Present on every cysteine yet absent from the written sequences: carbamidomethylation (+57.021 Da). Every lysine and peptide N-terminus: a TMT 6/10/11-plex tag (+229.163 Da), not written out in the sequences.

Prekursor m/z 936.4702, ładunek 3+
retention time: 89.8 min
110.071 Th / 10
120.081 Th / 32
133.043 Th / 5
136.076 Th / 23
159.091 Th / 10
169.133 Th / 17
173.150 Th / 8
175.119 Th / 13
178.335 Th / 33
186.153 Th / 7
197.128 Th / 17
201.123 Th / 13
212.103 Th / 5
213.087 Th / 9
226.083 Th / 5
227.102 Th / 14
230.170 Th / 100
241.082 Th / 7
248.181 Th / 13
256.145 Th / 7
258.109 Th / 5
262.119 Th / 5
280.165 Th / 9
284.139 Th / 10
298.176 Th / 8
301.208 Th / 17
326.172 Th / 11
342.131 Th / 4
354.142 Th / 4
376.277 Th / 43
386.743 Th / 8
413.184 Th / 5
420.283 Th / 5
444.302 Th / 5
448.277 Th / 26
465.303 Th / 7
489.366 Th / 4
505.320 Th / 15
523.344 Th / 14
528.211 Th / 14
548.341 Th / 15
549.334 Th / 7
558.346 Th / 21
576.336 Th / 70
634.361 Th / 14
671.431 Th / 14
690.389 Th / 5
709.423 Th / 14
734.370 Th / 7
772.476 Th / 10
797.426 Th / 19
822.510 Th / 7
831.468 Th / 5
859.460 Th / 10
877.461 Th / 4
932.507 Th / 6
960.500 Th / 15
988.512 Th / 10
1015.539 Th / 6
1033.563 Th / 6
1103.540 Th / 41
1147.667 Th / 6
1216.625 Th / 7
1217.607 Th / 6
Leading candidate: AFQPWEDIQENFLYYEEK
Reliability: confident, 99%
Could also be: nothing close
Modifications: only the fixed ones
Share of listed intensity explained: 55%
Backbone bonds with an ion: 10 of 17
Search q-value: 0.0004
Protein match: C->U-editing enzyme APOBEC-2 (APOBEC2, Q9Y235)
Annotation:
230.170 → tag ion
576.336 → b3
376.277 → y1
1103.540 → b7
120.081 → immonium F
448.277 → b2
136.076 → immonium Y
797.426 → y4
301.208 → b1
505.320 → y2
548.341 → a3
634.361 → y3
528.211 → internal PWED
159.091 → immonium W
284.139 → internal PW
988.512 → b6
1216.625 → b8
256.145 → internal PW-CO
420.283 → a2
413.184 → internal PWE
258.109 → internal QE
262.119 → internal NF

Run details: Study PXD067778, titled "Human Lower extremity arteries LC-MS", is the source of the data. Sample species: Homo sapiens. Experimental condition: material: lower extremity artery. The protein sample was treated with trypsin for digestion. Measured on TripleTOF 5600 (HCD).